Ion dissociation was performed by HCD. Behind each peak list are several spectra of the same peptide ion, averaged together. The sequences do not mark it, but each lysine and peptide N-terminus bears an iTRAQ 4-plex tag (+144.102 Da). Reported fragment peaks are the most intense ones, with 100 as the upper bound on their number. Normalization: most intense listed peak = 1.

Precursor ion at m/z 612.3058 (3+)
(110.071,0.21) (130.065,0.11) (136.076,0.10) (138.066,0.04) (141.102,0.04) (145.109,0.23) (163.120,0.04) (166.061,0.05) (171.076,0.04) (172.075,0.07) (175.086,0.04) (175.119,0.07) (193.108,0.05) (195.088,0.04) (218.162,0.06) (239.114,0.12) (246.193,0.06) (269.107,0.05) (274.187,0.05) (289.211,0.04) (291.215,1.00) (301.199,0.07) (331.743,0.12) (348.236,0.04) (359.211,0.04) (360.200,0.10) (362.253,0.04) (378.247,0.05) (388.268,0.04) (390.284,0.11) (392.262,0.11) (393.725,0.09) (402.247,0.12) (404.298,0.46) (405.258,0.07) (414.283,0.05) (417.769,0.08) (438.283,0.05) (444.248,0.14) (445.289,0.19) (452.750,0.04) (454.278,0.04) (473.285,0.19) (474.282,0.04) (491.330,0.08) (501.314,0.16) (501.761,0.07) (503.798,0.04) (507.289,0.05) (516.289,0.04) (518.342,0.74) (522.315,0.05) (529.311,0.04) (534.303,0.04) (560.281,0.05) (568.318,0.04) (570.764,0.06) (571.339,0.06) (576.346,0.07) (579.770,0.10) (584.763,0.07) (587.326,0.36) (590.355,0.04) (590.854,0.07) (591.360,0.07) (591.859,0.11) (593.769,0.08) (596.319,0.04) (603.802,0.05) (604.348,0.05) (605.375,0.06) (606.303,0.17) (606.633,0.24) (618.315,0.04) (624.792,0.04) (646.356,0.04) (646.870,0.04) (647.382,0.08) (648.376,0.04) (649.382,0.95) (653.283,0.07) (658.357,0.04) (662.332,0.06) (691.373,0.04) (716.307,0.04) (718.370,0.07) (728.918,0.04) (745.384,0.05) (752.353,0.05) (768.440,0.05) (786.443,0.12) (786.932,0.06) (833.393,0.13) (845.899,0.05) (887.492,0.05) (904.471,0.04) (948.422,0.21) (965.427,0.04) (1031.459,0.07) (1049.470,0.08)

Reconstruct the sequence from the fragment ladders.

Taking the precursor at m/z 612.3058 with its charge of 3+, we get a neutral mass of 1833.896 Da.

y ladder as read from the C-terminus, with water plus a proton (19.018) as the base:
y1 291.215: +272.197 = K(+144.10)
y2 404.298: +113.083 = L/I
y3 518.342: +114.044 = N
y4 649.382: +131.040 = M
y5 786.443: +137.061 = H
y6 887.492: +101.049 = T
Remainder from the last y ion to MH+: 947.41 = a gap that this step does not resolve

b ladder (N-terminus first), start = proton (1.007):
b2 360.200: +359.193 = maybe N + T, or Q + S, after taking off the terminal +144.10; order not shown
b3 473.285: +113.085 = L/I
b4 587.326: +114.041 = N
b5 718.370: +131.044 = M
b6 833.393: +115.023 = D
b7 948.422: +115.029 = D
b8 1049.470: +101.048 = T

What the steps support is [359.193]LNMDDTHMNLK; they leave the rest open. Read L as L or I.

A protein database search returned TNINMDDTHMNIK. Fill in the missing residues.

- [iTRAQ4plex]-TN: calculated 359.193, observed 359.193
Calculated mass 1833.896 Da; observed 1833.896 Da.

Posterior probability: 0.99
Identified fragments: 110.07 -> imm. H; 145.11 -> tag ion; 218.16 -> a1; 239.11 -> TH internal; 269.11 -> HM internal; 274.19 -> y1-NH3; 291.22 -> y1; 360.20 -> b2; 393.73 -> y5++; 404.30 -> y2; 444.25 -> y6++; 445.29 -> a3; 473.29 -> b3; 474.28 -> b3 isotope; 501.31 -> y3-NH3; 501.76 -> y7++; 518.34 -> y3; 584.76 -> b9-H2O++; 587.33 -> b4; 593.77 -> b9++; 606.30 -> prec-H2O+++; 606.63 -> prec-NH3+++; 624.79 -> y9++; 649.38 -> y4; 716.31 -> b11++; 718.37 -> b5; 786.44 -> y5; 833.39 -> b6; 887.49 -> y6; 948.42 -> b7; 1031.46 -> b8-H2O; 1049.47 -> b8